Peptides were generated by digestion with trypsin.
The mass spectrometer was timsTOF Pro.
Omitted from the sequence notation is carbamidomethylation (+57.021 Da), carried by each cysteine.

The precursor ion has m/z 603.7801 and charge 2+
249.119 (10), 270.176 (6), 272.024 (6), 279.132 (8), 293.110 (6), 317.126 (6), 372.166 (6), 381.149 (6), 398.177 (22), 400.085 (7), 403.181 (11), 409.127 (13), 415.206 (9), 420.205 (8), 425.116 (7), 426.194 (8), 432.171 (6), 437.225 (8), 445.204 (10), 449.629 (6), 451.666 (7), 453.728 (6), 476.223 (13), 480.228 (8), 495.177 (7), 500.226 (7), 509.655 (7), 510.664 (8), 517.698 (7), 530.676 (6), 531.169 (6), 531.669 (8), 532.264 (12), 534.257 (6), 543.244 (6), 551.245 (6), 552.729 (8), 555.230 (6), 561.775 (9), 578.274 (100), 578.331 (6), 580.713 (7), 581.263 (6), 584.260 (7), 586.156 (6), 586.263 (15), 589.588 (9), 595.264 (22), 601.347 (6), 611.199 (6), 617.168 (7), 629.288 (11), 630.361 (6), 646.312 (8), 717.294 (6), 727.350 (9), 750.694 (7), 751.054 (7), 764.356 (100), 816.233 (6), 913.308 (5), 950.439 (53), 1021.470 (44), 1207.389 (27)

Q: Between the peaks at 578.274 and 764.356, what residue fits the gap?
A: Difference 186.082, in line with tryptophan (W) (residue mass 186.079).

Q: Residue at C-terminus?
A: The residue is lysine (K).

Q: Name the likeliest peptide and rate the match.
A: GQAWWGTDASK
Chance of being right: 99%

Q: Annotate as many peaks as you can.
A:
y7 764.356
y6 578.274
y8 950.439
y9 1021.470
precursor-NH3 2+ 595.264
y4-NH3 403.181
b5 629.288
y4 420.205